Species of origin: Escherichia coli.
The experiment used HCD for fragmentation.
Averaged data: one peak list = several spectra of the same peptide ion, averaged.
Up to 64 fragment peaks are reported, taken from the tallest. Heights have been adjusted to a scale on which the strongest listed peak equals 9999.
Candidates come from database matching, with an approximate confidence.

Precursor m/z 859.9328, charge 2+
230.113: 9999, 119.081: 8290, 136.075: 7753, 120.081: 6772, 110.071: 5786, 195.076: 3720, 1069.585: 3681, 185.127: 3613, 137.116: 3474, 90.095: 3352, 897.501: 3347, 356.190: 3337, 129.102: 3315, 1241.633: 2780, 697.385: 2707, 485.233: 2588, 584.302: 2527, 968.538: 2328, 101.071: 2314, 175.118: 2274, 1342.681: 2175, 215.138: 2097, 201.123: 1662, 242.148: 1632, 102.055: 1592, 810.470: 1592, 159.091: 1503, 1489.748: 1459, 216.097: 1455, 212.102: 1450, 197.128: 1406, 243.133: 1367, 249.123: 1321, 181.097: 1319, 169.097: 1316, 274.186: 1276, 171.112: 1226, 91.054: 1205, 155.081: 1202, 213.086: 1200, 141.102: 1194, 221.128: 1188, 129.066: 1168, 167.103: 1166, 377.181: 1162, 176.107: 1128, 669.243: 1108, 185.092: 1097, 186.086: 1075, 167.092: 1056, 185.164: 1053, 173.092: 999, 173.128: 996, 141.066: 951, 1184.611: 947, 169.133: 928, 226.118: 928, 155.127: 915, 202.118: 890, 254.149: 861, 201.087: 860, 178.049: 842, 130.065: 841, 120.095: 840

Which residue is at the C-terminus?
R, that is, arginine.

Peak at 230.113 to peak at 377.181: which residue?
The interval measures 147.068 and matches phenylalanine (F), residue mass 147.068.

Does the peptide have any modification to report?
Yes, a heavy SILAC label on R16.

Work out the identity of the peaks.
y1: 185.13
y2: 242.15
y3: 356.19
y4: 485.23
y5: 584.30
y6: 697.39
y7: 810.47
y8: 897.50
y9: 968.54
y10: 1069.59
y11: 1184.61
y12: 1241.63
y13: 1342.68
y14: 1489.75
b2: 230.11
b3: 377.18
b2-H2O: 212.10
b2-NH3: 213.09
a2: 202.12
internal TA-H2O: 155.08
internal TA: 173.09
internal SL-CO: 173.13
internal SL: 201.12
internal FT-CO: 221.13
internal FT: 249.12
imm. Q: 101.07
imm. E: 102.06
imm. F: 120.08

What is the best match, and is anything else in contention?
TQFTGDTASLLVENGR(+10) (99%)

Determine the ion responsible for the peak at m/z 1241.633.
Assignment for m/z 1241.633: y12, i.e. the last 12 residues (GDTASLLVENGR), charge 1+.

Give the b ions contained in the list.
b2 and b3.

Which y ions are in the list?
y1, y2, y3, y4, y5, y6, y7, y8, y9, y10, y11, y12, y13 and y14.

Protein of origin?
Outer membrane protein assembly factor BamC (bamC, P0A903), residues 97 to 112.